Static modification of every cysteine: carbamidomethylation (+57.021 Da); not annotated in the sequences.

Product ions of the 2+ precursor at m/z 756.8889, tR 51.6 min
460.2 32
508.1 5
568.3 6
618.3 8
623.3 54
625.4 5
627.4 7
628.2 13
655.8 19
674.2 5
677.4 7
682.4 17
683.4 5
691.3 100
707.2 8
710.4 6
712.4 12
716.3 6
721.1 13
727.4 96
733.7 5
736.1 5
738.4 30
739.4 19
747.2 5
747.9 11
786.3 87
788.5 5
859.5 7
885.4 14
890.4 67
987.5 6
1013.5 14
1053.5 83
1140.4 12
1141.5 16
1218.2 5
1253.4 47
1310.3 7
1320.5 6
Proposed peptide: GQSVQQVYYSIGAL, probability 0.99
Mods: none | Explained intensity: 63% | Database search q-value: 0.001 | Species: Mus musculus | Observed mass: 1511.763 Da | Cleavage: one end was not made by the enzyme
Ion assignments: 460.2 is y5, 623.3 is y6, 786.3 is y7, 885.4 is y8, 1013.5 is y9, 1141.5 is y10, 628.2 is b6, 727.4 is b7, 890.4 is b8, 1053.5 is b9, 1140.4 is b10, 1253.4 is b11, 710.4 is b7-NH3, 747.9 is prec-H2O²⁺

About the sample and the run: Taxonomy: Mus musculus. Conditions of this sample: material: heart ventricle lysate; treatment: IgG isotype control antibody. The sample was digested using trypsin. MS/MS on LTQ Orbitrap Discovery, fragmentation by CID. The fragment scans are low resolution (about ±0.5 m/z).